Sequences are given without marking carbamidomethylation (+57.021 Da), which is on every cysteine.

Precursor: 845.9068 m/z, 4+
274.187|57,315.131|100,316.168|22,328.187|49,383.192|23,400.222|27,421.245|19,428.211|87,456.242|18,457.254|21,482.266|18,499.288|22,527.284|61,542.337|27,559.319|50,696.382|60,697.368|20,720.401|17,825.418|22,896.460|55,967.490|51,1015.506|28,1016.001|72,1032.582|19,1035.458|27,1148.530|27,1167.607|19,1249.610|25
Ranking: {"AGADLVLNSFTDM(ox)PEDHALAESLAAEHGVEVR": "probable"}
Mods: oxidation on M13
Intensity explained: 66%
Bonds covered: 11 of 31
From protein: 3-hydroxybutyrate dehydrogenase (Pden_0932, A1B0J9)
Protein positions: 31-62
Organism: Paracoccus denitrificans
Observed mass: 3379.598 Da
Assigned peaks: {"y2": 274.187, "b4": 315.131, "int DLV": 328.187, "a5": 400.222, "b5": 428.211, "a6": 499.288, "b6": 527.284, "y5": 559.319, "y6": 696.382, "y7": 825.418, "y8": 896.460, "y9": 967.490, "y19(2+)": 1015.506, "y11": 1167.607}

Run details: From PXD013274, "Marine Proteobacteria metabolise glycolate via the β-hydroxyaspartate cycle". The sample was prepared from Paracoccus denitrificans PD1222. Experimental condition: strain: PD1222; material: cells; time: mid-exponential phase; extract: SDS lysate, tryptic peptides (SP3). Proteins were proteolysed with trypsin. The spectra were recorded on Q Exactive.